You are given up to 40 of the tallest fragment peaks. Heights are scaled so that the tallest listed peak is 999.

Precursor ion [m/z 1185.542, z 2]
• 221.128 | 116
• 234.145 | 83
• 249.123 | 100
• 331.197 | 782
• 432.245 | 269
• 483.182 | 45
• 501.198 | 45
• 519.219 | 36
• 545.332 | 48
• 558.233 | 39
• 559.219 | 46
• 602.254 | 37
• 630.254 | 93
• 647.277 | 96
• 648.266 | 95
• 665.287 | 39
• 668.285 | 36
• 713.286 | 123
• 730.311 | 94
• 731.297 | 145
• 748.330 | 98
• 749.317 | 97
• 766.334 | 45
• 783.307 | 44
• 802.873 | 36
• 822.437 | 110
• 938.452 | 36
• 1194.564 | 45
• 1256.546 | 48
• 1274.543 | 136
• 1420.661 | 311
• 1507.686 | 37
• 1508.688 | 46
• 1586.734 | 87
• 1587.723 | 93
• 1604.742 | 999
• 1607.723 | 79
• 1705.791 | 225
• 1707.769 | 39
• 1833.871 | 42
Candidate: TFSNSGATPSPEQEDNYLTPSK - 99%
Intensity explained: 78%
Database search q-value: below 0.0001
Protein match: Arrestin-related trafficking adapter 6 (ALY1, P36117)
Residues: 243-264
Precursor neutral mass: 2369.069 Da
Residues the ladder does not order: T1-F2, S3-A7, P11-E12, Q13-D15, N16-Y17, S21-K22
Fragment annotation:
- y2, 234.145
- y3, 331.197
- y4, 432.245
- y5, 545.332
- y7, 822.437
- y10, 1194.564
- y12, 1420.661
- y13, 1507.686
- y14, 1604.742
- y14++, 802.873
- y15, 1705.791
- b2, 249.123
- b7, 665.287
- b8, 766.334
- y14-H2O, 1586.734
- y14-NH3, 1587.723
- b5-H2O, 519.219
- b7-H2O, 647.277
- b7-NH3, 648.266
- b8-H2O, 748.330
- b8-NH3, 749.317
- a2, 221.128
- int PSPEQE, 668.285
- y13 M+1, 1508.688

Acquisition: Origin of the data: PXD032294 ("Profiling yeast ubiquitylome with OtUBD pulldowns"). Sample species: Saccharomyces cerevisiae. Conditions of this sample: material: whole cell lysate, affinity pulldown eluate; medium: YPD; time: mid-exponential phase. The proteins were cleaved with trypsin. Spectra were acquired on Q Exactive.